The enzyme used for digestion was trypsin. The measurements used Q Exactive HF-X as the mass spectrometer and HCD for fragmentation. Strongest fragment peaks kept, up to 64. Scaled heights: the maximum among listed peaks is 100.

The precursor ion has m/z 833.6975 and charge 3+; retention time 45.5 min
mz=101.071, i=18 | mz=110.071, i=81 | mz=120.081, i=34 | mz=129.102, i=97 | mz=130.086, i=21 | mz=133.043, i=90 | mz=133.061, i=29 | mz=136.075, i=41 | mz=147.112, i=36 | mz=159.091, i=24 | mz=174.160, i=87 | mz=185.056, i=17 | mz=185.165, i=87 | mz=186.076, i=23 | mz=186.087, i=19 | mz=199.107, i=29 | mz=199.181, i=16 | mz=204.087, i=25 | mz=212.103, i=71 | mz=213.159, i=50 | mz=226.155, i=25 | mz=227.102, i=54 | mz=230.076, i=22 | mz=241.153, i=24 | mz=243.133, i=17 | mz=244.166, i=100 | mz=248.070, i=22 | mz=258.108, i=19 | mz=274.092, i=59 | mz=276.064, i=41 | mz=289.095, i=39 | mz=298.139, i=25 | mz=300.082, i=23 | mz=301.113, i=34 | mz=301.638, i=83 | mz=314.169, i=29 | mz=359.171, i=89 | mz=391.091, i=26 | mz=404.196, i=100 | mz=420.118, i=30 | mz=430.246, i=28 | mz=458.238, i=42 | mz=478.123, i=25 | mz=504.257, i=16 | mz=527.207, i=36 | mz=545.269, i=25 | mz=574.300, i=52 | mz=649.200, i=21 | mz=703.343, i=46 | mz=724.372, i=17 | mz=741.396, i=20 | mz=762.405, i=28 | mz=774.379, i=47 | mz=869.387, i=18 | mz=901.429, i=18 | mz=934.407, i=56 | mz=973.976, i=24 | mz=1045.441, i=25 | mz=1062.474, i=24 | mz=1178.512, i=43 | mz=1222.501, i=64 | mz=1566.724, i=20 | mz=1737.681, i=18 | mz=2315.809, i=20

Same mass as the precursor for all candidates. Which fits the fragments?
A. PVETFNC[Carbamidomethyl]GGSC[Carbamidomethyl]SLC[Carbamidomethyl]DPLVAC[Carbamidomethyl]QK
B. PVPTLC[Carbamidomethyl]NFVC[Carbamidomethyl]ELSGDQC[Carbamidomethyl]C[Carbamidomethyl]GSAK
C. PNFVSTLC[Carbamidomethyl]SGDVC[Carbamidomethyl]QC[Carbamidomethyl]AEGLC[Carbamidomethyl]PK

Candidate C. Matched b and y ions: 1 for A, 1 for B and 14 for C.

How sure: 99%
Annotation:
- y1, 147.112
- y2, 244.166
- y3, 404.196
- y5, 574.300
- y6, 703.343
- y7, 774.379
- y8, 934.407
- y9, 1062.474
- y10, 1222.501
- b2, 212.103
- b3, 359.171
- b4, 458.238
- b5, 545.269
- b11, 1178.512
- y1-18, 129.102
- y1-17, 130.086
- y2-18, 226.155
- y9-17, 1045.441
- b7-18, 741.396
- b8-18, 901.429
- a4, 430.246
- int(AEG), 258.108
- int(C[Carbamidomethyl]SGD), 420.118
- immonium Q, 101.071
- immonium F, 120.081
- immonium C(cam), 133.043